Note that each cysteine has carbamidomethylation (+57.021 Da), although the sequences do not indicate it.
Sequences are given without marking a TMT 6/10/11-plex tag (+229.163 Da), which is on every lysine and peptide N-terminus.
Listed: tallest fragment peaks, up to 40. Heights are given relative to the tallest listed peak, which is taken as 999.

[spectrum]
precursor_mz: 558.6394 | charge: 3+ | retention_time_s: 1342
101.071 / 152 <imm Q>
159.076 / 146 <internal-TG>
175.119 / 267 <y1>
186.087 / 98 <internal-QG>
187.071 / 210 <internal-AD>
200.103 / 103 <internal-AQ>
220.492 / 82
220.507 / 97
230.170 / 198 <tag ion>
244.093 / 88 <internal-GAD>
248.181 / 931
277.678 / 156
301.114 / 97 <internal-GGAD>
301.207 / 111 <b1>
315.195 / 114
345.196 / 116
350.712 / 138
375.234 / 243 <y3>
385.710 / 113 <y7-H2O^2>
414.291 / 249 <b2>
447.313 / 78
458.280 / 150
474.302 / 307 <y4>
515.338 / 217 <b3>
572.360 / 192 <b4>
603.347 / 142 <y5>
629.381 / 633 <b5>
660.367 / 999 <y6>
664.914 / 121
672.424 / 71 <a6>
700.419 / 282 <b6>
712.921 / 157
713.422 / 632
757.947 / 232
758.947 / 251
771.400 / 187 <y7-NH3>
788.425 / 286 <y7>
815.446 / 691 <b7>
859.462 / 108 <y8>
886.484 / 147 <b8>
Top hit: AITGGADAQGEVTVR
Estimated confidence: 99%
Molecular formula: C67[13C]4H121N20[15N]O25; Calculated mass: 1672.8947 Da; Precursor error: +1.0 ppm; Matched intensity: 66%; Bonds covered: 13 of 14; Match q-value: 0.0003; From protein: 2-isopropylmalate synthase (leuA, A0A6P1ZK87); Location: 451-465; Protein's organism: Oceanidesulfovibrio marinus; Neutral mass: 1672.896 Da; Order not fixed by the main ion series: T13-V14

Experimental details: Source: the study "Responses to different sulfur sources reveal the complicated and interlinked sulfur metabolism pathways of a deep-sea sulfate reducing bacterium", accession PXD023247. The sample material stems from Oceanidesulfovibrio marinus. Recorded for this sample: run type: fraction series; strain: CS1; material: cells. Digestion: trypsin. Precursors were fragmented using HCD; instrument: Q Exactive Plus.